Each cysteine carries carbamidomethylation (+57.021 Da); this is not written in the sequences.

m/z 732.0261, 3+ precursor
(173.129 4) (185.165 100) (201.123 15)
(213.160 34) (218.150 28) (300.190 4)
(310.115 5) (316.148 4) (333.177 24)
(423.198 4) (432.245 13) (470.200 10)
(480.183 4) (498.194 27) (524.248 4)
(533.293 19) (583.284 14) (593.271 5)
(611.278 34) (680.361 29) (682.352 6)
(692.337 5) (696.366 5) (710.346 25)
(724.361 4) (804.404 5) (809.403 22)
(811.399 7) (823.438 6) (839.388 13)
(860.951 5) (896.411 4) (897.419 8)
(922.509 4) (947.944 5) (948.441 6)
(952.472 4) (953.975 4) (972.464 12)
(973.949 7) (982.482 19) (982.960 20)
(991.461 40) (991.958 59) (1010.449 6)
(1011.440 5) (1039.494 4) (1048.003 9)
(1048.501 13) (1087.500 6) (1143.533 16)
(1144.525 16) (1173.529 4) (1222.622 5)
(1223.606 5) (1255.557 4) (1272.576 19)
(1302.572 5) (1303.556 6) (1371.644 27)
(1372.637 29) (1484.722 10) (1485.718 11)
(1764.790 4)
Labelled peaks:
a(2)+ 185.17
y(2)-NH3+ 201.12
b(2)+ 213.16
y(2)+ 218.15
b(3)+ 300.19
DGH internal 310.12
y(3)-NH3+ 316.15
y(3)+ 333.18
DGHI internal 423.20
y(4)+ 432.25
y(5)+ 533.29
y(6)+ 680.36
a(7)+ 682.35
b(7)-H2O+ 692.34
b(7)+ 710.35
y(7)+ 809.40
y(14)++ 811.40
b(8)+ 823.44
y(16)++ 897.42
y(17)++ 947.94
y(17)++ 13C 948.44
y(8)+ 972.46
y(18)++ 991.46
y(18)++ 13C 991.96
y(19)-NH3++ 1039.49
y(19)++ 1048.00
y(19)++ 13C 1048.50
y(10)+ 1143.53
y(11)-NH3+ 1255.56
y(11)+ 1272.58
y(12)+ 1371.64
y(12)+ 13C 1372.64
y(13)+ 1484.72
y(13)+ 13C 1485.72
Possible peptides:
  VLSTDGHIVEGNYEFTVDAK (99%)
Modifications: none; Molecular formula: C97H148N24O34; Calculated monoisotopic mass: 2193.0590 Da; Intensity explained: 71%; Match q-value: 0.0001; Order not fixed by the main ion series: D5-G6, G11-N12, A19-K20

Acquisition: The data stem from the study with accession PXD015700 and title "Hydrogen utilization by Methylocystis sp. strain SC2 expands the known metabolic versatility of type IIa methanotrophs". The biological source of the sample is Methylocystis hydrogenophila. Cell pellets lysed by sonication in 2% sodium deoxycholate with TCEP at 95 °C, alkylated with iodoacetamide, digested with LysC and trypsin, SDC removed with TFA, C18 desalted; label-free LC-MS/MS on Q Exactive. Conditions of this sample: strain: SC2; material: cells. The enzyme used for digestion was trypsin. Instrument = Q Exactive.